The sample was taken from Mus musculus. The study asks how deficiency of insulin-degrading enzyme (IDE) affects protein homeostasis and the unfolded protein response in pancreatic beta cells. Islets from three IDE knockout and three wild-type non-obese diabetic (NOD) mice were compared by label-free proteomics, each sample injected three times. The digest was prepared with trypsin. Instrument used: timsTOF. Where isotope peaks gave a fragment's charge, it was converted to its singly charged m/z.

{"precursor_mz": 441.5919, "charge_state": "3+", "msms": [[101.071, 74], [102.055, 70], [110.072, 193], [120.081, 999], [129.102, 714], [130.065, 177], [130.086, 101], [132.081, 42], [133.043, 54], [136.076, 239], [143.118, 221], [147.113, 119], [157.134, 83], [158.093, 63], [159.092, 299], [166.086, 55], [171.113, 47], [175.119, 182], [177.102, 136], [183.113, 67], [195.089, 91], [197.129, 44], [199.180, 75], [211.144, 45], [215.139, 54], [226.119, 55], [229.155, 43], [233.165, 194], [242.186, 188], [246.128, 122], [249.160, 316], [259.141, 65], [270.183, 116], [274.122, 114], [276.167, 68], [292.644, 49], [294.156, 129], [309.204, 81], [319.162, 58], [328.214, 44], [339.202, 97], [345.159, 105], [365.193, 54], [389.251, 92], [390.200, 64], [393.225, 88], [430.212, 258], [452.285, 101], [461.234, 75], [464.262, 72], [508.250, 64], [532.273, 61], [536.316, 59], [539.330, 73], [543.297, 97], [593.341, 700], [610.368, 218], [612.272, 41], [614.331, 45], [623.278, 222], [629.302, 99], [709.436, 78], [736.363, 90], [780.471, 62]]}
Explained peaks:
m/z 147.11: y_1
m/z 539.33: y_5
m/z 610.37: y_6
m/z 709.44: y_7
m/z 780.47: y_8
m/z 270.18: b_2
m/z 430.21: b_3
m/z 543.30: b_4
m/z 614.33: b_5
m/z 130.09: y_1-NH3
m/z 229.16: y_2-NH3
m/z 593.34: y_6-NH3
m/z 129.10: a_1
m/z 242.19: a_2
m/z 294.16: internal VGH
m/z 345.16: internal C[+57.0215]LA
m/z 365.19: internal AVGH
m/z 393.23: internal VGHV
m/z 110.07: immonium H
m/z 133.04: immonium C(cam)
Match: [+57.0215]-VLC[+57.0215]LAVAVGHVK
Confidence: 70%